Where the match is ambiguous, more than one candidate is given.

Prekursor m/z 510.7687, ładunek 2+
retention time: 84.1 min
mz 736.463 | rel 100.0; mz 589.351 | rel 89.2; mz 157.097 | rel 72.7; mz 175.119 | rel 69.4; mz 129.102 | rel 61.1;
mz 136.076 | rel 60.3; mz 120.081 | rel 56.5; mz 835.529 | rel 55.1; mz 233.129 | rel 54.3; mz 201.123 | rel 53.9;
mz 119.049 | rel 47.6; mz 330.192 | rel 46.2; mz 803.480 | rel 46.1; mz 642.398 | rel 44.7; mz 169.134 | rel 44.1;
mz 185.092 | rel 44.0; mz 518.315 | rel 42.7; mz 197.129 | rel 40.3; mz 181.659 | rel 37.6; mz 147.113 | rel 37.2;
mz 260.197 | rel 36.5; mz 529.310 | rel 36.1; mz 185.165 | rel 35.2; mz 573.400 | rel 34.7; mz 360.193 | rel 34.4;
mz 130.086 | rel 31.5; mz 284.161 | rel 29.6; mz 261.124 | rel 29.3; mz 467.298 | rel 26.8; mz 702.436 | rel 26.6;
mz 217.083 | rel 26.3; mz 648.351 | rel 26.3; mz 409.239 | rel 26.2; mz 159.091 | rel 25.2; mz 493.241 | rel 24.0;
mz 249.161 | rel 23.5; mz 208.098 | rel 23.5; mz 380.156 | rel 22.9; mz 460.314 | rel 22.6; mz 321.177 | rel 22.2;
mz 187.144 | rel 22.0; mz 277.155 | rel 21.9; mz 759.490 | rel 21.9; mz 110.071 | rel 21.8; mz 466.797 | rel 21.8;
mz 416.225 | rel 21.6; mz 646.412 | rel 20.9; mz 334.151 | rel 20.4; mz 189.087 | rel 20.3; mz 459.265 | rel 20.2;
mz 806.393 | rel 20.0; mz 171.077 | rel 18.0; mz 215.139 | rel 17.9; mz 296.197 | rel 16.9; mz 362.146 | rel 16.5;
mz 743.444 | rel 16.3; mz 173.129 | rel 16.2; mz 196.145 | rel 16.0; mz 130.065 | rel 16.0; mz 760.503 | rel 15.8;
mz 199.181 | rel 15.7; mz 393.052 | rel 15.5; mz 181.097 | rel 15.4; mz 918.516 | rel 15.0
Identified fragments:
175.119: y1 +R
648.351: y5
159.091: immonium W
Call: VSWC(cam)TVLR, 0.90
Mods: carbamidomethylation on C4; Chemical formula: C45H73N13O12S; Theoretical neutral mass: 1019.5222 Da; Share of listed intensity explained: 6%; Bond coverage: 2 of 7; From protein: Conserved protein (Rv3013, O53260); Protein positions: 118-125; Species: Mycobacterium tuberculosis; Neutral mass: 1019.523 Da

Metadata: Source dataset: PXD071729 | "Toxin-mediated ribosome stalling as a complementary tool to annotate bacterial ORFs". Sample species: Mycobacterium tuberculosis H37Rv. The sample was digested using trypsin. Run on Orbitrap Eclipse.